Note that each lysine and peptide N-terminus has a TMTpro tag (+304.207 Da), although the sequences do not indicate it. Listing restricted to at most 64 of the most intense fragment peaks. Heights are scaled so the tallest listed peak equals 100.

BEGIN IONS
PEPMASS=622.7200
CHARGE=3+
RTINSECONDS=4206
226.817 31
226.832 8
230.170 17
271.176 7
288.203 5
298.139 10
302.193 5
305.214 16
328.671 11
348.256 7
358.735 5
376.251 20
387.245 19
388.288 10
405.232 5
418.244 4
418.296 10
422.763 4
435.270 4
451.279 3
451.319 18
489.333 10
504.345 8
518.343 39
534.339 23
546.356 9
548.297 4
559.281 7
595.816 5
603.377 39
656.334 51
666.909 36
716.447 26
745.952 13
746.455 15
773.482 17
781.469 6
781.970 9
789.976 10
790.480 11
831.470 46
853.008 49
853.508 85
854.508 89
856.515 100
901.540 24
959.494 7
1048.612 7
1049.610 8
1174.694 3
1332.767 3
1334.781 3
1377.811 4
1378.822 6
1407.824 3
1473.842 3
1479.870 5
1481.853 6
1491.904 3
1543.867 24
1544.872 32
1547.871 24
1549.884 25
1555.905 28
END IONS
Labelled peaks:
288.203,y2 +LR
435.270,y3 +F
534.339,y4 +V
831.470,y7 +PAE
1377.811,y9 +NK
745.952,y10^2+ +L
376.251,b1 +A
489.333,b2 +L
603.377,b3 +N
518.343,b4^2+ +K
666.909,b7^2+ +PAE
716.447,b8^2+ +V
789.976,b9^2+ +F
271.176,y2-NH3
418.244,y3-NH3
781.469,b9-NH3^2+
348.256,a1
298.139,internal PAE
305.214,whole tag
746.455,y10^2+ isotope
781.970,b9-NH3^2+ isotope
790.480,b9^2+ isotope
1378.822,y9 isotope
Possible identities:
1) ALNKPAEVFLR - 0.99
Mass error: -0.1 ppm; Matched intensity: 32%; Bond coverage: 7 of 10; Protein's organism: Bdellovibrio bacteriovorus

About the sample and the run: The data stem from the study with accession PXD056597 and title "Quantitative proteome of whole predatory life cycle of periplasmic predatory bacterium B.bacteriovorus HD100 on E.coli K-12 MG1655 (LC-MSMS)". The specimen is from Bdellovibrio bacteriovorus HD100. The sample: strain: HD100 and K-12 MG1655; material: cell pellet; genotype: wild type; medium: Ca/HEPES buffer. The proteins had been digested by trypsin. The mass spectrometer was Orbitrap Fusion Lumos.